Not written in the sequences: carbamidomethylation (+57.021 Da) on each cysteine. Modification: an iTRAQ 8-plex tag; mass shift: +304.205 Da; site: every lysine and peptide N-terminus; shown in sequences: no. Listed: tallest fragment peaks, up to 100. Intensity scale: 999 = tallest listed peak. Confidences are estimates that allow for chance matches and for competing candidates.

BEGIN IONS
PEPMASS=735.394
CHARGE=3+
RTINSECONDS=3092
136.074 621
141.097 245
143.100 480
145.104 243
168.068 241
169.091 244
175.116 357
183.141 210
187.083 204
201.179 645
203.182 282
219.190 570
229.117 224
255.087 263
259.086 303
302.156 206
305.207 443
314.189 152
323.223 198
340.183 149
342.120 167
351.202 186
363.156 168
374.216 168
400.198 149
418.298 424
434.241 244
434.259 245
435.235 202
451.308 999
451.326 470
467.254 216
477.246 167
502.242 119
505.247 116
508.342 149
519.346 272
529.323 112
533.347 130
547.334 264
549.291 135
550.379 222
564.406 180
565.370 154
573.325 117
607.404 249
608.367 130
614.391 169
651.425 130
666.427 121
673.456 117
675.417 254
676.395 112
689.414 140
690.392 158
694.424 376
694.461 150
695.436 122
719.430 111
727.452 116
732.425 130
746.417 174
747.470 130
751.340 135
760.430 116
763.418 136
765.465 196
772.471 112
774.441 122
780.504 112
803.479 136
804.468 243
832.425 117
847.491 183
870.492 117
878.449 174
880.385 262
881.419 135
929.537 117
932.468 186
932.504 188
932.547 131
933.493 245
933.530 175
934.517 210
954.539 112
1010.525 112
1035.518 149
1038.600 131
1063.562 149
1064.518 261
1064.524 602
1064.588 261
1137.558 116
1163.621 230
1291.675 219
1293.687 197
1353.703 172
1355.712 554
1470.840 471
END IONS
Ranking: {"EIQ[Deamidated]AGEMVEFASGVK": 0.60, "EIQAGEMVEFASGVK as its M+1 isotope": 0.05}
Either deamidation, or the instrument picked a heavier isotope.
Assignments, taking the likeliest candidate:
434.259  b1
451.326  y1
519.346  a2
529.323  b2-H2O
547.334  b2
550.379  y2
607.404  y3
676.395  b3
747.470  y5-H2O
765.465  y5
933.493  b6
1064.524  b7

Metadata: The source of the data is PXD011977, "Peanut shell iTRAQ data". Species: Arachis hypogaea. Recorded for this sample: run type: fraction series; material: shell; extract: high-pH reversed-phase peptide fraction; itraq channels: mixed treatment conditions. Enzyme used for proteolysis: trypsin. The experiment used TripleTOF 5600 as its mass spectrometer.